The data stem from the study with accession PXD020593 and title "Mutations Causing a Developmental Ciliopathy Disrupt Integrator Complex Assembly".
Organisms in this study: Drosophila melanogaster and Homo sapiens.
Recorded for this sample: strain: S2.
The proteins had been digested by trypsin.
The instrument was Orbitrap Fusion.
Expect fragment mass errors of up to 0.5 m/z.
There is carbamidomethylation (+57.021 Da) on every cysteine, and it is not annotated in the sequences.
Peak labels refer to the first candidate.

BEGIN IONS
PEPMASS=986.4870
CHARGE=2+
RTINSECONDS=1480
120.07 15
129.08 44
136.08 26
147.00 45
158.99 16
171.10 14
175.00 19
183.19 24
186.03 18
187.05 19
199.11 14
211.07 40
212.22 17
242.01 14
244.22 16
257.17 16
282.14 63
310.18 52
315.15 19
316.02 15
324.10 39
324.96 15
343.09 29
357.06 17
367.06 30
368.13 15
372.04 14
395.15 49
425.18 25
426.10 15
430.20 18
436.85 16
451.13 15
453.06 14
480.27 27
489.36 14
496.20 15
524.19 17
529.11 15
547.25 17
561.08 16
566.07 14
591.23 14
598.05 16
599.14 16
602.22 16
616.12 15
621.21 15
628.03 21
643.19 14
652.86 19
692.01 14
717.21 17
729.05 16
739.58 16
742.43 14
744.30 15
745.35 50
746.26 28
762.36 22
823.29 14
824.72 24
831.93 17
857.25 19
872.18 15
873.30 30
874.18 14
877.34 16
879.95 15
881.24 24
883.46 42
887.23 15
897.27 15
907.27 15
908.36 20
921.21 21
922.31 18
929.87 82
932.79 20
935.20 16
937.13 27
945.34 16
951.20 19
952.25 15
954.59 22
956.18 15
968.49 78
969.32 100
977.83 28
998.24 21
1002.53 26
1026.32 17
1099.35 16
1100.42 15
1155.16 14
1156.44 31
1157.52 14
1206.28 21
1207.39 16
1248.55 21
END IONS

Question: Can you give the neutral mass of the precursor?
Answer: Evaluating 2 × (m/z − 1.00728) gives 1970.959 Da.

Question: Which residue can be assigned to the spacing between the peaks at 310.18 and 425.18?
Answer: The spacing comes out at 115.00. That corresponds to aspartate (D), residue mass 115.03.

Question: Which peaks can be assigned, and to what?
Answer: y1 +K 147.00 | y2 +Y 310.18 | y3 +D 425.18 | y6 +YRE 873.30 | y15²⁺ 929.87 | b2 +IP 211.07 | b3 +L 324.10 | b4 +A 395.15 | b8 823.29 | y1-H2O 129.08 | a5 480.27 | imm(F) 120.07 | imm(Y) 136.08 | y6 M+1 874.18

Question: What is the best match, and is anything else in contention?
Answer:
* IPLALEEGFEYREDYK (99%)

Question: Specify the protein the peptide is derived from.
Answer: Regulatory protein zeste (apt-RB, D3DMD0, Drosophila melanogaster), residues 221 to 236 (other genes whose proteins hold it: 1).